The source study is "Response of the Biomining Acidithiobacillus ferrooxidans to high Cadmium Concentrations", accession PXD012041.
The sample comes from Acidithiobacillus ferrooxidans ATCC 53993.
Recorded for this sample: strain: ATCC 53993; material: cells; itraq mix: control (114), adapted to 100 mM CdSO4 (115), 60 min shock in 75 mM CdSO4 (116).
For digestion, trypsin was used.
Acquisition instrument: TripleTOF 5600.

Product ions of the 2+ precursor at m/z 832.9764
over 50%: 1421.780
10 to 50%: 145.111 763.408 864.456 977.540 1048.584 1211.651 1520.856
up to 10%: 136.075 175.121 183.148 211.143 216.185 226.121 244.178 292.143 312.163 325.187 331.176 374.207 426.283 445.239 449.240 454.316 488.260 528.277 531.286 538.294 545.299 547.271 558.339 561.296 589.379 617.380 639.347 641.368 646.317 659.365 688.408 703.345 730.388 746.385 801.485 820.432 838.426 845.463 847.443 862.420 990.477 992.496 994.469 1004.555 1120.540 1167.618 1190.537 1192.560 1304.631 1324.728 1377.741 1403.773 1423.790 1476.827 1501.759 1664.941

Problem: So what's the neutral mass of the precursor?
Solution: (m/z − 1.00728) × 2 = 1663.938 Da.

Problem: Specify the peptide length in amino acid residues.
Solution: The peptide is 13 residues long.

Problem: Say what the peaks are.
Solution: 136.075 Y immonium, 145.111 tag ion, 175.121 y1, 183.148 int(PI-CO), 211.143 int(PI), 216.185 a1, 226.121 int(PQ), 244.178 b1, 325.187 int(PQV), 374.207 int(PIY), 449.240 int(YALT), 454.316 b3, 538.294 y4, 589.379 a4, 617.380 b4, 688.408 b5, 746.385 y6-NH3, 763.408 y6, 801.485 b6, 847.443 y7-NH3, 864.456 y7, 977.540 y8, 1048.584 y9, 1211.651 y10, 1324.728 y11, 1403.773 y12-H2O, 1421.780 y12, 1664.941 parent

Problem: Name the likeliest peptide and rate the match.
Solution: (itraq4)-VPIYALTPQVYTR, probability 0.99

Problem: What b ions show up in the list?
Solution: b1, b3, b4, b5 and b6.

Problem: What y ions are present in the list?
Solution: y1, y4, y6, y7, y8, y9, y10, y11 and y12.

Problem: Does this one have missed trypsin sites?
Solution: There are none.